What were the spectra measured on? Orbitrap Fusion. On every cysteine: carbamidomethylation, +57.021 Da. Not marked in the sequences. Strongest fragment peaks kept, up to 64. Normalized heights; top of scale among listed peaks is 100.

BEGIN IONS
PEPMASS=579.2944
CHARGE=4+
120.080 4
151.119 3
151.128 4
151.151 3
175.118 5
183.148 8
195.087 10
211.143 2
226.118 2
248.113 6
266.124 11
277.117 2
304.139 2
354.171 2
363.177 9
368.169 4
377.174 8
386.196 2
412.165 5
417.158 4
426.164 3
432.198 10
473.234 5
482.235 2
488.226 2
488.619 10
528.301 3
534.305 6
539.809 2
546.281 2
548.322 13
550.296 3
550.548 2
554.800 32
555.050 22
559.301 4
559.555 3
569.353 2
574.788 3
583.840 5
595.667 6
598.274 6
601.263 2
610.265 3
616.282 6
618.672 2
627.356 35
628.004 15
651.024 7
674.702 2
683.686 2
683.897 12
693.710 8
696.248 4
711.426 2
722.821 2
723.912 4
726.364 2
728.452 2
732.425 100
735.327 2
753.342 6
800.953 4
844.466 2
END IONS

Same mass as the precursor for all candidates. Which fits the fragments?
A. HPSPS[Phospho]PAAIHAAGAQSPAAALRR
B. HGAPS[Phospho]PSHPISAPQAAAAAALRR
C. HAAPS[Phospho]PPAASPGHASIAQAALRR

Choice B, HGAPS[Phospho]PSHPISAPQAAAAAALRR. b and y ions matched to peaks: 2 for A, 20 for B and 2 for C.

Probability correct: 0.98
Identified fragments:
175.12  y1
728.45  y7
548.32  y11++
583.84  y12++
627.36  y13++
683.90  y14++
732.43  y15++
488.62  y15+++
800.95  y16++
534.31  y16+++
844.47  y17++
595.67  y18+++
683.69  y20+++
726.36  y22+++
195.09  b2
266.12  b3
363.18  b4
426.16  b8++
610.27  b12++
722.82  b14++
569.35  y5-NH3
711.43  y7-NH3
539.81  y11-NH3++
723.91  y15-NH3++
248.11  b3-H2O
432.20  b5-H3PO4
616.28  b7-H3PO4
696.25  b7-H2O
753.34  b8-H3PO4
377.17  b8-H3PO4++
417.16  b8-H2O++
601.26  b12-H2O++
554.80  precursor-H3PO4++++
574.79  precursor-H2O++++
183.15  internal-PI-CO
211.14  internal-PI
226.12  internal-PQ
555.05  precursor-H3PO4++++ iso1